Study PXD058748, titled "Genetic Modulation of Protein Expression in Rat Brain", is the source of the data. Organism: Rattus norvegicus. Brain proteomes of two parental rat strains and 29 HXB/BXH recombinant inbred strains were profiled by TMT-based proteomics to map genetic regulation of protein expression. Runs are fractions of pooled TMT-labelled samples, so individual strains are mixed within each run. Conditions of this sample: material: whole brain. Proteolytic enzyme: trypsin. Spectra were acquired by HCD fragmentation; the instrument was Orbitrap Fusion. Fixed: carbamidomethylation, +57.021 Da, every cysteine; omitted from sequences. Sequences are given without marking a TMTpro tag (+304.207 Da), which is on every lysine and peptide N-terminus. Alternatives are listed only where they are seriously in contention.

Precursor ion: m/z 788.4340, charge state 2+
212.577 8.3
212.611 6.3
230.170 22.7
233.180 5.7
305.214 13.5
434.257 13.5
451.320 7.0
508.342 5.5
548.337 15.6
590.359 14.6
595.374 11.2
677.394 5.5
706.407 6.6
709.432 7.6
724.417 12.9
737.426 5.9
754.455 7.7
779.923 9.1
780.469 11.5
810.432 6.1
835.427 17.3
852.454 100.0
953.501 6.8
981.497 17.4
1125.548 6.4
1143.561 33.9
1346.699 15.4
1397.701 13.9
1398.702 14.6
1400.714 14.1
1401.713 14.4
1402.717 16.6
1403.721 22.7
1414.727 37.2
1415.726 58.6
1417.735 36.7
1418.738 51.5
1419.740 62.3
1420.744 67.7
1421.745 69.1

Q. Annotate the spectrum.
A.
- b4, 852.454
- b5, 981.497
- b4-17, 835.427
- b2, 590.359
- b1, 434.257
- tag ion, 305.214
- y4, 724.417
- y3, 595.374
- prec-17^2+, 779.923
- a3, 709.432
- y1, 451.320
- a5, 953.501
- y4-18, 706.407
- b7, 1125.548
- b3, 737.426
- y2, 508.342

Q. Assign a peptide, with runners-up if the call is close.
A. ERFDESGK (confident)

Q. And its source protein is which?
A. Tubulin polymerization-promoting protein family member 3 (Tppp3, Q5PPN5), residues 137 to 144 (other genes whose proteins hold it: 1).

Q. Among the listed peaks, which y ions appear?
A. y1, y2, y3 and y4.